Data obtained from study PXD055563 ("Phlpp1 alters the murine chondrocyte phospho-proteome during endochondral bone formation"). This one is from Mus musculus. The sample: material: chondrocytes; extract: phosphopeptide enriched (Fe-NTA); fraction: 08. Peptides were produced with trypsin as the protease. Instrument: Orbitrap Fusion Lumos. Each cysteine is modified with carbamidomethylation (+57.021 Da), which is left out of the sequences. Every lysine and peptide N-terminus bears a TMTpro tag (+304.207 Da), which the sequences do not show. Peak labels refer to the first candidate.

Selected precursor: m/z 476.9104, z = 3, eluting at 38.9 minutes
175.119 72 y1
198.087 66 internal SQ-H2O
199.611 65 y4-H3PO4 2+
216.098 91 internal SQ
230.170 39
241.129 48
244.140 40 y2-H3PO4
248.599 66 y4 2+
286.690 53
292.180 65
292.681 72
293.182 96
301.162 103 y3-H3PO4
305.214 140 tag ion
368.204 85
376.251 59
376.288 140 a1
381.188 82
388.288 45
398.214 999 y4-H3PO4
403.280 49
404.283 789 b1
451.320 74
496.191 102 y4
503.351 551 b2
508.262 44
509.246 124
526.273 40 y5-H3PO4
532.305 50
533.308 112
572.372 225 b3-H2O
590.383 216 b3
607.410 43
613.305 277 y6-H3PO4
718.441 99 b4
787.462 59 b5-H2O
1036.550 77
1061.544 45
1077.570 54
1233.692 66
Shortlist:
1. VVSQSQPGS(+79.97)R, probability 99%
PTMs: phosphorylation on S9
Formula: C50[13C]7H99N16[15N]2O22P
Mass error: -0.1 ppm
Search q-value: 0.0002
From protein: CLIP-associating protein 1 (Clasp1, A0A087WNW8)
Protein positions: 684-693
Species: Mus musculus
Residues the ladder does not order: S5-Q6, P7-S9